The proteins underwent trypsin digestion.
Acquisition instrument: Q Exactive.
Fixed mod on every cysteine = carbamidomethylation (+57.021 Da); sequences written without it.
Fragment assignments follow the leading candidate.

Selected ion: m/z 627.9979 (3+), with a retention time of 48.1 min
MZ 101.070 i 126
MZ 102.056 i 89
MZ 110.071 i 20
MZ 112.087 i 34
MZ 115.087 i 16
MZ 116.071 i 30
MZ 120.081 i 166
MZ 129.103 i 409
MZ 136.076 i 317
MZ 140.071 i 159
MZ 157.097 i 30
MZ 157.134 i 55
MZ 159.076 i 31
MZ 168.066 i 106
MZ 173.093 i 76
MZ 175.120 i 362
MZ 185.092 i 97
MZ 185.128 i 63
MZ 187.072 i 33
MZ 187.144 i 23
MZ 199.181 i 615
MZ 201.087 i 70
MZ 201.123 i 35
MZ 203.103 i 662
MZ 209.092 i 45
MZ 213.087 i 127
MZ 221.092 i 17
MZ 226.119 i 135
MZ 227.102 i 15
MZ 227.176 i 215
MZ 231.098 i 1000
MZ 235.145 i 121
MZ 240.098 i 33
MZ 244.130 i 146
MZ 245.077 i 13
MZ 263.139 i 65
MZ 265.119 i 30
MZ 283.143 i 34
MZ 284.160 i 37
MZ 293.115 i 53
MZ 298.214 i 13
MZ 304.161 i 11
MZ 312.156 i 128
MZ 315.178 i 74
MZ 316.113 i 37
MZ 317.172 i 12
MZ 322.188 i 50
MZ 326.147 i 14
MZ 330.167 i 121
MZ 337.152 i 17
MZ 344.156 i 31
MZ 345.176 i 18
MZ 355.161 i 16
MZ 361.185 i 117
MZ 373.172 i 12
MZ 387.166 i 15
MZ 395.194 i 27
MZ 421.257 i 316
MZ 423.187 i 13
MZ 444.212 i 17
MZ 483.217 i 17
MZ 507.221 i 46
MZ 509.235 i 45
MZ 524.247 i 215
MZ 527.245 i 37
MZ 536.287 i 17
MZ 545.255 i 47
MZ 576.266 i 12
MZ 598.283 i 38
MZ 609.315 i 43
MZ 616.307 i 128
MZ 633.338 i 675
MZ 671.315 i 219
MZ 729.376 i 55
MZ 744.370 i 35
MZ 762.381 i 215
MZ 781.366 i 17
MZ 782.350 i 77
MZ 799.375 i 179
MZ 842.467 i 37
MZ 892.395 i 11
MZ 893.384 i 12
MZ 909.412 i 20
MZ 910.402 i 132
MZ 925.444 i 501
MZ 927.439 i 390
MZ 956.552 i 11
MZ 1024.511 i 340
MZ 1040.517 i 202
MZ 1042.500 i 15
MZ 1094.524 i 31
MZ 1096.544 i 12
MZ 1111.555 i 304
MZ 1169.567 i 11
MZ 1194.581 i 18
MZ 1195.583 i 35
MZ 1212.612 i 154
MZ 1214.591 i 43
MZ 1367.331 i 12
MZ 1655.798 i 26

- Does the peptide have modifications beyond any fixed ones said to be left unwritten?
  No, none to report.

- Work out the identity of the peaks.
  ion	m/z
immonium Q	101.070
immonium E	102.056
immonium R-17	112.087
immonium F	120.081
immonium Y	136.076
y1	175.120
a2	199.181
b2	227.176
b3	298.214
y2	304.161
internal AED	316.113
y3-17	344.156
internal DKT	345.176
internal EDK-18	355.161
y3	361.185
internal EDK	373.172
internal AEDK	444.212
y4-17	507.221
y4	524.247
y10-17(2+)	598.283
y5	671.315
y6-18	781.366
y6-17	782.350
y6	799.375
b8	842.467
y7-18	909.412
y7-17	910.402
y7	927.439
y8	1040.517
y9-17	1094.524
y9	1111.555
y10-18	1194.581
y10-17	1195.583
y10	1212.612
y14	1655.798

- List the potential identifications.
  LLAEDKTAIQQFYGER
How sure: 99%

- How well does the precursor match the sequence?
  The calculated m/z equals 627.9950; accordingly, the error equals +4.6 ppm.